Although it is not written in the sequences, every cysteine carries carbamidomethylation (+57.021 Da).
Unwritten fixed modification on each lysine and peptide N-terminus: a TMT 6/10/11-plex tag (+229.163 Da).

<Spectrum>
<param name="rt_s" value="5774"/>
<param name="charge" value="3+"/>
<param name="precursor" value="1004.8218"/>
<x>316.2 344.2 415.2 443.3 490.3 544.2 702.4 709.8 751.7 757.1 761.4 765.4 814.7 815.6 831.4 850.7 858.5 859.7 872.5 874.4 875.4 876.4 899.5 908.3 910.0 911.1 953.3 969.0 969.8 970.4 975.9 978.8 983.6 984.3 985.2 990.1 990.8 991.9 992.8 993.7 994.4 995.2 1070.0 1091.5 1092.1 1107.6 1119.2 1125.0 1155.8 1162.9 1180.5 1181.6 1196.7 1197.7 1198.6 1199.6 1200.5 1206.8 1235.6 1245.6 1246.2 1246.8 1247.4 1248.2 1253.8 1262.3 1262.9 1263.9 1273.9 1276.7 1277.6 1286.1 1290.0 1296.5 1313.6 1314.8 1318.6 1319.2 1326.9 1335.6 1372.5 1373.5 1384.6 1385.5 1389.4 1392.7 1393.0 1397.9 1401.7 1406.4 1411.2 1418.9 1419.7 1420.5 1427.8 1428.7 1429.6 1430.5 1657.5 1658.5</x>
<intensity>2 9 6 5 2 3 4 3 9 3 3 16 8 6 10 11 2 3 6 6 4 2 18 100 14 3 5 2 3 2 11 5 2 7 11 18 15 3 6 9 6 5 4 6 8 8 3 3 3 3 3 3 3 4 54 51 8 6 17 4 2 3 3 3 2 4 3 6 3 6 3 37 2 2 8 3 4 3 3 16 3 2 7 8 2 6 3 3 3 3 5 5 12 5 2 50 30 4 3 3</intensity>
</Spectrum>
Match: unknown

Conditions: Source organism: Paulinella chromatophora. Conditions of this sample: material: cells; channels: 10 differential centrifugation fractions plus whole cell lysate. enzyme=trypsin. Spectra were recorded on Orbitrap Fusion Lumos using CID fragmentation. MS2 resolution: low (0.5 m/z tolerance).